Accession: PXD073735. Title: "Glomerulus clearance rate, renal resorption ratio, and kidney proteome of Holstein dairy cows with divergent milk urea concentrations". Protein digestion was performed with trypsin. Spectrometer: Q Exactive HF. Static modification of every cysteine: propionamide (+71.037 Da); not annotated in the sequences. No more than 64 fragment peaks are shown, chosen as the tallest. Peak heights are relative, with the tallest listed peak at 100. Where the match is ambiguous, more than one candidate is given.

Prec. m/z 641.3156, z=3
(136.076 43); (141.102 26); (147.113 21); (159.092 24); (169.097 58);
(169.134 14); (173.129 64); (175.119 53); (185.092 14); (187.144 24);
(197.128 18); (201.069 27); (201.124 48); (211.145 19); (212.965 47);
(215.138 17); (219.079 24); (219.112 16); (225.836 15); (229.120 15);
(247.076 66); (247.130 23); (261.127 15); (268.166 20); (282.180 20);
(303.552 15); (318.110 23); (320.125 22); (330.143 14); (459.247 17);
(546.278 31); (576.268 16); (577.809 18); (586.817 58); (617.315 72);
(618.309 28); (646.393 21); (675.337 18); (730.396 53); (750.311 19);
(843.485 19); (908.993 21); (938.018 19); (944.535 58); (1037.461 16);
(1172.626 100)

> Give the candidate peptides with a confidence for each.
1. MDADGFLPMTLIASFHR, near certain

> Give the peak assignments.
175.119 → y1
187.144 → TL-CO internal
197.128 → TL-H2O internal
211.145 → LP internal
215.138 → TL internal
219.079 → a2
247.076 → b2
318.110 → b3
320.125 → DGF internal
459.247 → y3
546.278 → y4
577.809 → y10-H2O^2
586.817 → y10^2
617.315 → y5
730.396 → y6
750.311 → b7
843.485 → y7
944.535 → y8
1172.626 → y10

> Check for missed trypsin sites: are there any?
No missed cleavages.

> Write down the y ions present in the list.
y1, y3, y4, y5, y6, y7, y8 and y10.